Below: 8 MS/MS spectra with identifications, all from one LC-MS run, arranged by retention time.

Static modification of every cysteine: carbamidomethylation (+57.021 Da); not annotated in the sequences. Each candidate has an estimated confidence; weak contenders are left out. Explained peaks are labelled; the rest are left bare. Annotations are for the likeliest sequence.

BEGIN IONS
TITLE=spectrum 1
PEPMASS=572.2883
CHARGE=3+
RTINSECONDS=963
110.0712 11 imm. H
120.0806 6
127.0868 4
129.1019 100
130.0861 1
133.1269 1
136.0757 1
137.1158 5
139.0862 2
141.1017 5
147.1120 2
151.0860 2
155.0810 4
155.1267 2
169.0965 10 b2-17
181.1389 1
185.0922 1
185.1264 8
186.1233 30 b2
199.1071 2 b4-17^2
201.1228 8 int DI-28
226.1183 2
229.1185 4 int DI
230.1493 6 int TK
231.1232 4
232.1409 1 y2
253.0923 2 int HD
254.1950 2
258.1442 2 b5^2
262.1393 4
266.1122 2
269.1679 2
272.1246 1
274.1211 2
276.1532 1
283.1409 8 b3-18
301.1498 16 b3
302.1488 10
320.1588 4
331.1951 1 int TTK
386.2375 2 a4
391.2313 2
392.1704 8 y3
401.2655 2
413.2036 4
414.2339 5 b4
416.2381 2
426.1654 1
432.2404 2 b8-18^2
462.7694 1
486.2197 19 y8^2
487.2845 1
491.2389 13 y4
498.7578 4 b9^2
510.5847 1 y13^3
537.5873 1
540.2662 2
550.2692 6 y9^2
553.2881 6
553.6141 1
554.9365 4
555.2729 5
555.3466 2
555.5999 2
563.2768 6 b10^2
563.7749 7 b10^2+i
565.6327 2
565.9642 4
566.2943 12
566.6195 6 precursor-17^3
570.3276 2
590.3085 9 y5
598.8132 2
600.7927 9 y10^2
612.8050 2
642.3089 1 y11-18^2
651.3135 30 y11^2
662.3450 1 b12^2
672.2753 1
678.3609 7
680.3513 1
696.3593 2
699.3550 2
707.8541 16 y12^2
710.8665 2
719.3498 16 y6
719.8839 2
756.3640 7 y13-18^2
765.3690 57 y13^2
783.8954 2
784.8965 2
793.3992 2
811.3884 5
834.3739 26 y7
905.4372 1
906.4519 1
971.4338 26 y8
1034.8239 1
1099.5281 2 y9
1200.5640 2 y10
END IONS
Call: GKDITTKHDEVVCGR (0.99)

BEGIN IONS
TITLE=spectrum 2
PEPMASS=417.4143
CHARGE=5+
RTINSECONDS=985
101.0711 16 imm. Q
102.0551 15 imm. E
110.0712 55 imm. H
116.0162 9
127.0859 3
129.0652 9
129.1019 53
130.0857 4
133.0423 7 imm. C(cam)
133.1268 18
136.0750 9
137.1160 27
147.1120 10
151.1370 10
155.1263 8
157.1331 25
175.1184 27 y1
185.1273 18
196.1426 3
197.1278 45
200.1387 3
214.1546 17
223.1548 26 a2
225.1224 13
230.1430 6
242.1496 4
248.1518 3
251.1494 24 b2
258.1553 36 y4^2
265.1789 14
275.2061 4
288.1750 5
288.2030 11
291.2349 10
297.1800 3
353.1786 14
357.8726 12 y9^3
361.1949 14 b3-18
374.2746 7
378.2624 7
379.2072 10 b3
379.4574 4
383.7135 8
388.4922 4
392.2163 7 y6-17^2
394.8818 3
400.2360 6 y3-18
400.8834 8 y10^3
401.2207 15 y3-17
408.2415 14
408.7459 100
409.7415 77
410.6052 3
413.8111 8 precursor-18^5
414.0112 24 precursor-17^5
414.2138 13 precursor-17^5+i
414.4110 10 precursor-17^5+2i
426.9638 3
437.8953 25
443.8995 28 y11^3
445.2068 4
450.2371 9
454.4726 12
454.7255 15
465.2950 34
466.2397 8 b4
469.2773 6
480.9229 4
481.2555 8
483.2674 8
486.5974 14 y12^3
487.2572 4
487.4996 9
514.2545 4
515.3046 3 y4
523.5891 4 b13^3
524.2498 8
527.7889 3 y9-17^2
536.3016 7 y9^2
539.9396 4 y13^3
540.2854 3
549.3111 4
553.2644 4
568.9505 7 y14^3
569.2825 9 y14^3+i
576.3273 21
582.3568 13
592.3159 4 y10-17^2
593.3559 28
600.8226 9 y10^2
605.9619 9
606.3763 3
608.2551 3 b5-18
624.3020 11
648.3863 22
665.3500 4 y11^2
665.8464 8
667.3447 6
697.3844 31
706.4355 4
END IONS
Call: HIQSCKEESALREPSRR (0.99)

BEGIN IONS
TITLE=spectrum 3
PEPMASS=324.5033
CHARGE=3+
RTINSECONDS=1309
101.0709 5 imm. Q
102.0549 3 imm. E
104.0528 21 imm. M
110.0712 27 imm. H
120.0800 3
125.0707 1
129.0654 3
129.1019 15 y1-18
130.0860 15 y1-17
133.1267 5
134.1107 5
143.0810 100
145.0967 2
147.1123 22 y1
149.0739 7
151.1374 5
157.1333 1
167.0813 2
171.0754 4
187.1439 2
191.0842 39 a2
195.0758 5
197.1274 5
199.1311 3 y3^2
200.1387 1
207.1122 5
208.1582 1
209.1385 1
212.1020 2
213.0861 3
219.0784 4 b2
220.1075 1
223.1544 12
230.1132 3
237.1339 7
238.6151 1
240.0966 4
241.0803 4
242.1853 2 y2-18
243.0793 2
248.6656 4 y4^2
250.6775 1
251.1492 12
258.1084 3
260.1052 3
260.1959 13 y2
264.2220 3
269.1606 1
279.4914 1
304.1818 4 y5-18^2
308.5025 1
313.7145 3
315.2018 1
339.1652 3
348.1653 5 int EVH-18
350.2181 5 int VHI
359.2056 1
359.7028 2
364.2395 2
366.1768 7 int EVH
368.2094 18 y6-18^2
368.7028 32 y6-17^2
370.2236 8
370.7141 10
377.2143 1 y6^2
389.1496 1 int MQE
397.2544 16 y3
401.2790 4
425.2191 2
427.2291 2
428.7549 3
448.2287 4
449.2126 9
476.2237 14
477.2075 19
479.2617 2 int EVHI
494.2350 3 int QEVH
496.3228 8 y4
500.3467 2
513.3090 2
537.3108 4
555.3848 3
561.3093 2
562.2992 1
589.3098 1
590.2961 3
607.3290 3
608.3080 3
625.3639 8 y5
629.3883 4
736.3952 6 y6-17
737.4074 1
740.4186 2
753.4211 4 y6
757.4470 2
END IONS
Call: SMQEVHIK (0.99)

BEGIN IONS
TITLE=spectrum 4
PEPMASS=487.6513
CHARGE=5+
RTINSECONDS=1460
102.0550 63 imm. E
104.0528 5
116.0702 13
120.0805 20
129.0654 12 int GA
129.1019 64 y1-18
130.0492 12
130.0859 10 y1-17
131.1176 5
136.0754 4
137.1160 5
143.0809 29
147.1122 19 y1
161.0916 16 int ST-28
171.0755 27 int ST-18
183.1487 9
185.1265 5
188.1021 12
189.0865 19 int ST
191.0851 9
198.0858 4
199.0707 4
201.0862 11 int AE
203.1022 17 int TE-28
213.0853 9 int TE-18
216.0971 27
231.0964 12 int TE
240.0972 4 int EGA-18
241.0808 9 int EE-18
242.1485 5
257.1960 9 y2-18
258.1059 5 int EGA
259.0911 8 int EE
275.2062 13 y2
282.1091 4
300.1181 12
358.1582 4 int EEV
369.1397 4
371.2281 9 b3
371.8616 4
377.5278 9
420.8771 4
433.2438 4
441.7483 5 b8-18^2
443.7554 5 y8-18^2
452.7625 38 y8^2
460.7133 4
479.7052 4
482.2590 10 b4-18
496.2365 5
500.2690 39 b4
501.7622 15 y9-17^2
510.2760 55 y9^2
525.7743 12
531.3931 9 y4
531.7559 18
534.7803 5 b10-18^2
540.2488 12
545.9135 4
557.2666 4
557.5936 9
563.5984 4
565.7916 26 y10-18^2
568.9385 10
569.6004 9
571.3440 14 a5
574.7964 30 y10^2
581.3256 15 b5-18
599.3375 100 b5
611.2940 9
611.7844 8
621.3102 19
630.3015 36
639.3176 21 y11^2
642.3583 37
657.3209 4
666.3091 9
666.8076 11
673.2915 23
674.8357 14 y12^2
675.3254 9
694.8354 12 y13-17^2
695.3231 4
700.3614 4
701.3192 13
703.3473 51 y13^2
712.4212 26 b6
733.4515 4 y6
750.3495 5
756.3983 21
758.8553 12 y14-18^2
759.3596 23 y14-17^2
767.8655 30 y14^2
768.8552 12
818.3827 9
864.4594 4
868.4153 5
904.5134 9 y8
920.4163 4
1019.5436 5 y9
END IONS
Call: KLEEVLSTEGAEEN(deam)GNSDKKKK (0.99)

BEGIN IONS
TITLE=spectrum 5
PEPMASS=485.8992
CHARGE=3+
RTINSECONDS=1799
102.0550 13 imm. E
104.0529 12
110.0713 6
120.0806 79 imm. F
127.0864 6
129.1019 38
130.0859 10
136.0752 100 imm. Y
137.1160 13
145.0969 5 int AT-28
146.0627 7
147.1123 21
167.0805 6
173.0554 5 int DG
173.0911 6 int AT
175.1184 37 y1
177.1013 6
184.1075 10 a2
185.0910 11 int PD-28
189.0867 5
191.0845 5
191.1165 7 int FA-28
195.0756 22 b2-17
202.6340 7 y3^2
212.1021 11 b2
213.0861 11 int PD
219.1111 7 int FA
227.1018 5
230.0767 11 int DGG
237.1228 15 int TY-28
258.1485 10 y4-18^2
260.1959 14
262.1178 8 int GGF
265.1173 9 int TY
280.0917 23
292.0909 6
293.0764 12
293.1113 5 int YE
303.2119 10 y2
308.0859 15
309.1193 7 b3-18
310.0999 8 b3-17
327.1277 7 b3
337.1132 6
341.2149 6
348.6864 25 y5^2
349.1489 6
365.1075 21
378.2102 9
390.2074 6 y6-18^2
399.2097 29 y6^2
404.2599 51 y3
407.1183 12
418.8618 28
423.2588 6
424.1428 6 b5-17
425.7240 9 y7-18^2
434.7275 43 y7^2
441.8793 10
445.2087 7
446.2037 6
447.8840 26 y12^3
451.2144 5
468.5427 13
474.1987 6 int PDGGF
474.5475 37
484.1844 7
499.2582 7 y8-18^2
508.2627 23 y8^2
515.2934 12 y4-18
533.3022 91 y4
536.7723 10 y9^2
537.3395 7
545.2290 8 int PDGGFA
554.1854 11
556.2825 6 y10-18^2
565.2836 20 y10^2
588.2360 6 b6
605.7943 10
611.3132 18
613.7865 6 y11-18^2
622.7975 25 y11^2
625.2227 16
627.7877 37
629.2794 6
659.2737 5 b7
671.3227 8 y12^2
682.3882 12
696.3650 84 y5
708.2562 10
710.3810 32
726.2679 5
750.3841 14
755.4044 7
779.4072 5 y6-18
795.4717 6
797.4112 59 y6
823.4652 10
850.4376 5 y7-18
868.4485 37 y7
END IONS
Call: NPDGGFATYETKR (0.99)

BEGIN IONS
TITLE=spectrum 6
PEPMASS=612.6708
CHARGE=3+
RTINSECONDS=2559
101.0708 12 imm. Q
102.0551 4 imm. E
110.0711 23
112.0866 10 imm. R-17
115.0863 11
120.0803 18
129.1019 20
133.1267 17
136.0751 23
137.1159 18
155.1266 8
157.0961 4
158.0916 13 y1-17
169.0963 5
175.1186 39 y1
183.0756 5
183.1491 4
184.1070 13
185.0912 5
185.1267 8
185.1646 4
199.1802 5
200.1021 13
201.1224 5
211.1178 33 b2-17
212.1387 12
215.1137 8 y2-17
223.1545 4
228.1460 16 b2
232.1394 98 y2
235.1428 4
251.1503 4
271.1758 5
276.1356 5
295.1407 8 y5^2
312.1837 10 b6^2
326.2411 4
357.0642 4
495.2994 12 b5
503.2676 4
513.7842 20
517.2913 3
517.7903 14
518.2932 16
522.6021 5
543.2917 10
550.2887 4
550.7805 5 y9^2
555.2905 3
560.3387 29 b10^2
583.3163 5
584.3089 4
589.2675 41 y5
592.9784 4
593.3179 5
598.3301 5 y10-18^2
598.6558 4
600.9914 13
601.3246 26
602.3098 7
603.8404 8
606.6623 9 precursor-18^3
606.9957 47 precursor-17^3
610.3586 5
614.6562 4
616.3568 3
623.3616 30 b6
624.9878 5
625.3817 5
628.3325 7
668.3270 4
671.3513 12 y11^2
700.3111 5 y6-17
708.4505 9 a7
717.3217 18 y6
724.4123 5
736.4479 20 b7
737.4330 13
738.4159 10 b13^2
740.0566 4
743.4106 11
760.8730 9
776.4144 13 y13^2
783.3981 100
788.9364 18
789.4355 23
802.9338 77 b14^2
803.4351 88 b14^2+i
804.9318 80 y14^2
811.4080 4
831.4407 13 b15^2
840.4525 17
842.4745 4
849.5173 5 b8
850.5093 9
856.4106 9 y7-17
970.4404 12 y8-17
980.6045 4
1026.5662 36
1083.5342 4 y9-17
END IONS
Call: ARGPIQILNRQPMEGR (0.99)

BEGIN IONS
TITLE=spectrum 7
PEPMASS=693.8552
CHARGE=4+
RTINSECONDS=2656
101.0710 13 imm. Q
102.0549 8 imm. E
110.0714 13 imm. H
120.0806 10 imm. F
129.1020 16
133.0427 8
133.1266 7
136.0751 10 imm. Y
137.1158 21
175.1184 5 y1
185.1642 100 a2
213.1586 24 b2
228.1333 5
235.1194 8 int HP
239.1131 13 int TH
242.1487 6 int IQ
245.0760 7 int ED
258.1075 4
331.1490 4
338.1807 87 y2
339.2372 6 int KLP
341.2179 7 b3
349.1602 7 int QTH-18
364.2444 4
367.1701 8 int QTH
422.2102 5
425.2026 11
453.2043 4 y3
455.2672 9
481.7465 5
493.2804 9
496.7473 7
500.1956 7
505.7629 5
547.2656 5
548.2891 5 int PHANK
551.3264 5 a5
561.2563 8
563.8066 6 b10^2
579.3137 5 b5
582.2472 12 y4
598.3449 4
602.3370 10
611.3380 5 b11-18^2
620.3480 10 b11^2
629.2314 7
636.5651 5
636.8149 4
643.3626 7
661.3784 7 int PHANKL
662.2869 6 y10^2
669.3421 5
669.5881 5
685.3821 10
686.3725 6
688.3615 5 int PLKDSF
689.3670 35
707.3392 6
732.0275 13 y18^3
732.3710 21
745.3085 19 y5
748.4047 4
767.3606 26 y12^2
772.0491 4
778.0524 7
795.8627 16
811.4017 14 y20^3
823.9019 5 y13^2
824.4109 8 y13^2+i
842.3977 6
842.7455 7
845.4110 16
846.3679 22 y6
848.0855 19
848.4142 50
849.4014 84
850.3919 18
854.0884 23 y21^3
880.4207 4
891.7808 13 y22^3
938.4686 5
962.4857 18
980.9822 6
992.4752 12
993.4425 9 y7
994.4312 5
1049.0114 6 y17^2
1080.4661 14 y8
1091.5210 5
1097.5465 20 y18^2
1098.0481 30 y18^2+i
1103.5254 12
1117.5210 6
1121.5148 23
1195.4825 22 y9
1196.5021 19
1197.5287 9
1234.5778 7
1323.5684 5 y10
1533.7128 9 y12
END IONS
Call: VIQTHPHANKLPLKDSFTYEDYR (0.99)

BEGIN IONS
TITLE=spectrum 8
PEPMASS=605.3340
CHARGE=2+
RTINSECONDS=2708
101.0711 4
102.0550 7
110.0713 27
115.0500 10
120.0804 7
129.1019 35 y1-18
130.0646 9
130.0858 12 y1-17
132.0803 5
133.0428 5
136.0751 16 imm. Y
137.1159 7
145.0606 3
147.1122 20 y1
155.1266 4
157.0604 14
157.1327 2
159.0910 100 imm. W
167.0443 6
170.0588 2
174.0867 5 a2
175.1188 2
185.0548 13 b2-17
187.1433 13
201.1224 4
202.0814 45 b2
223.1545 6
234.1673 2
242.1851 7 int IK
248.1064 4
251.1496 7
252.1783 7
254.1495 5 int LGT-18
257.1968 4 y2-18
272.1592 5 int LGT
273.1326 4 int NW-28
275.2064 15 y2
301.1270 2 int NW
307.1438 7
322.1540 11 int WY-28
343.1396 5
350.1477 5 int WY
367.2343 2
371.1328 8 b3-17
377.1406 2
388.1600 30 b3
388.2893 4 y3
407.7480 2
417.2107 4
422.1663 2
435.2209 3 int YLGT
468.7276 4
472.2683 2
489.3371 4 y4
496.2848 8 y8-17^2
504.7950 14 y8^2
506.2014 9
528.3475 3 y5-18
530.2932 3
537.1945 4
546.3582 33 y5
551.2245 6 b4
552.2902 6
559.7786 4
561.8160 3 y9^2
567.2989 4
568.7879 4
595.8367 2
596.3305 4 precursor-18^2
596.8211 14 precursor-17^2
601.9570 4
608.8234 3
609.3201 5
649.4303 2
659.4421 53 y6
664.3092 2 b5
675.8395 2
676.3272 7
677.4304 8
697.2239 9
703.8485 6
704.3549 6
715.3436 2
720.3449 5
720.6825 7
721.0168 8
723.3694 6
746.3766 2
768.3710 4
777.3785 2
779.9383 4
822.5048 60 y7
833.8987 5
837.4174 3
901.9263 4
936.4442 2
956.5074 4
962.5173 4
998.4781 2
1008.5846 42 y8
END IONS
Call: SNWYLGTIKK (0.99)

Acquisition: Species: Homo sapiens. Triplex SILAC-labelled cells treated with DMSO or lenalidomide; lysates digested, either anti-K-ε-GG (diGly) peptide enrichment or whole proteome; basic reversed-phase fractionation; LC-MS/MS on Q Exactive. Sample details: extract: whole proteome; method: triplex SILAC (light/medium/heavy), basic reversed-phase fractionation, Q Exactive; silac mix: light lenalidomide 1 uM, medium lenalidomide 10 uM, heavy DMSO; fraction: 13. The digesting enzyme was trypsin. Note that fragmentation was by HCD.